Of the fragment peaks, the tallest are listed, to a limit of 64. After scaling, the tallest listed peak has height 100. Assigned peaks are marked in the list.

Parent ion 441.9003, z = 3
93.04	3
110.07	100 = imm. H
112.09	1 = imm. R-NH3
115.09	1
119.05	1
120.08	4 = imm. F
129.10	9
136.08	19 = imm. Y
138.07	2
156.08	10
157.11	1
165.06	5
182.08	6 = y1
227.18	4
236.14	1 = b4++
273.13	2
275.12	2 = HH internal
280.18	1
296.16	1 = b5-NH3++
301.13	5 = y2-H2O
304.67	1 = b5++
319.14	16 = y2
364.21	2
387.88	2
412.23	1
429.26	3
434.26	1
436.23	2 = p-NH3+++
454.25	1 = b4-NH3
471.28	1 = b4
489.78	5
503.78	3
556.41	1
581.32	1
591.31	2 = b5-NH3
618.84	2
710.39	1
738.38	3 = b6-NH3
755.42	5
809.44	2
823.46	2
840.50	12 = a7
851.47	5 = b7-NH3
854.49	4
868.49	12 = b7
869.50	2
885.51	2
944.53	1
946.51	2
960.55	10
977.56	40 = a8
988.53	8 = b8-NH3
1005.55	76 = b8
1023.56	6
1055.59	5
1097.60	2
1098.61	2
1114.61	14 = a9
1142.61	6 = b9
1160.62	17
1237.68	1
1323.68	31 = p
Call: RSARHFLHHY
Confidence: very high, 99%
Other contenders: n/a
Modified residues: none | Error: +3.5 ppm | Matched intensity: 75% | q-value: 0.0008 | Protein: Synaptic plasticity regulator PANTS (C22orf39, Q6P5X5) | Protein positions: 24-33 | Taxon: Homo sapiens | Neutral mass: 1322.679 Da

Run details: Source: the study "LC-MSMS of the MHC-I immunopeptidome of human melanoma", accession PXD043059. Material from Homo sapiens was analysed. Sample details: extract: MHC class I immunoprecipitated peptides. A protease was not used on the sample before the peptides were measured. Instrument: orbitrap.